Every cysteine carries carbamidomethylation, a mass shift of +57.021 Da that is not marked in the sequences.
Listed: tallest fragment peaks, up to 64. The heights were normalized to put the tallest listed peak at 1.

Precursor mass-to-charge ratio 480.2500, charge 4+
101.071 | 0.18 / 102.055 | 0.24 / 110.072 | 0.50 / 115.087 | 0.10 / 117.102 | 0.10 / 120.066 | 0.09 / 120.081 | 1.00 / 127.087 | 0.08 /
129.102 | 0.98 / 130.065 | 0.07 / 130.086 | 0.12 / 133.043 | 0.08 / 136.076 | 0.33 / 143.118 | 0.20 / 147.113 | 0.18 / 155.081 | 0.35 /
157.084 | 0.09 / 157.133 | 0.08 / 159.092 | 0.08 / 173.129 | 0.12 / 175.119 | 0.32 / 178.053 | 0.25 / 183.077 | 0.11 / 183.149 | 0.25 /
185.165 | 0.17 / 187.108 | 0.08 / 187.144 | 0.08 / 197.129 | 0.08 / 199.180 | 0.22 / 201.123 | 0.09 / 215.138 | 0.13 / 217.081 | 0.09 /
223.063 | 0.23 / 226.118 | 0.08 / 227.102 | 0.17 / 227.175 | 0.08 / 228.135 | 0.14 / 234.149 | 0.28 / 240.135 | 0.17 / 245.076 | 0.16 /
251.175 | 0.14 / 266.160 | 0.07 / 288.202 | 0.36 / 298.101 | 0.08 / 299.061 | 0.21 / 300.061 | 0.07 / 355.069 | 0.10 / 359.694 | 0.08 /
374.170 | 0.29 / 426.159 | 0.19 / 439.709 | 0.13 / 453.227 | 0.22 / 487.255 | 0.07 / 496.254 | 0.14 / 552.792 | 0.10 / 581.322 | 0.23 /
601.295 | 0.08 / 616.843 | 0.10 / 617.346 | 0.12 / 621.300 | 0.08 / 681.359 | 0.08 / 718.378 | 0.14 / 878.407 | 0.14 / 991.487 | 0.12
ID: QADEIEKILCHKFMR
Confidence: 99%
Formula: C83H136N24O24S2 | Calculated monoisotopic mass: 1916.9601 Da | Error: +5.6 ppm | Explained intensity: 39% | Bonds covered: 9 of 14 | Source protein: Actin-related protein 2/3 complex subunit 4 (ARPC4, P59998) | Species: Homo sapiens | Precursor neutral mass: 1916.971 Da | Stretches of unproven order: Q1-I5, F13-M14
Matched peaks:
101.071 | 0.18 a1+ / 102.055 | 0.24 immonium E / 110.072 | 0.50 immonium H / 115.087 | 0.10 ? / 117.102 | 0.10 ? / 120.066 | 0.09 ? / 120.081 | 1.00 immonium F / 127.087 | 0.08 ? /
129.102 | 0.98 ? / 130.065 | 0.07 ? / 130.086 | 0.12 ? / 133.043 | 0.08 immonium C(cam) / 136.076 | 0.33 ? / 143.118 | 0.20 ? / 147.113 | 0.18 ? / 155.081 | 0.35 ? /
157.084 | 0.09 ? / 157.133 | 0.08 ? / 159.092 | 0.08 ? / 173.129 | 0.12 ? / 175.119 | 0.32 y1+ / 178.053 | 0.25 ? / 183.077 | 0.11 b2-NH3+ / 183.149 | 0.25 ? /
185.165 | 0.17 ? / 187.108 | 0.08 ? / 187.144 | 0.08 ? / 197.129 | 0.08 ? / 199.180 | 0.22 ? / 201.123 | 0.09 ? / 215.138 | 0.13 ? / 217.081 | 0.09 ? /
223.063 | 0.23 ? / 226.118 | 0.08 ? / 227.102 | 0.17 ? / 227.175 | 0.08 ? / 228.135 | 0.14 ? / 234.149 | 0.28 ? / 240.135 | 0.17 y5+++ / 245.076 | 0.16 ? /
251.175 | 0.14 ? / 266.160 | 0.07 ? / 288.202 | 0.36 ? / 298.101 | 0.08 b3-NH3+ / 299.061 | 0.21 ? / 300.061 | 0.07 ? / 355.069 | 0.10 ? / 359.694 | 0.08 y5++ /
374.170 | 0.29 ? / 426.159 | 0.19 b4-H2O+ / 439.709 | 0.13 y6++ / 453.227 | 0.22 y3+ / 487.255 | 0.07 ? / 496.254 | 0.14 y7++ / 552.792 | 0.10 y8++ / 581.322 | 0.23 y4+ /
601.295 | 0.08 ? / 616.843 | 0.10 y9++ / 617.346 | 0.12 y9++ iso1 / 621.300 | 0.08 ? / 681.359 | 0.08 y10++ / 718.378 | 0.14 y5+ / 878.407 | 0.14 y6+ / 991.487 | 0.12 y7+

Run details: This sample is of Homo sapiens origin. Recorded for this sample: material: peripheral blood mononuclear cells; treatment: inflammatory stimulation plus dexamethasone; extract: nuclear proteins; method: Q Exactive LC-MS/MS. Digestion enzyme: trypsin. Spectra were acquired by HCD fragmentation.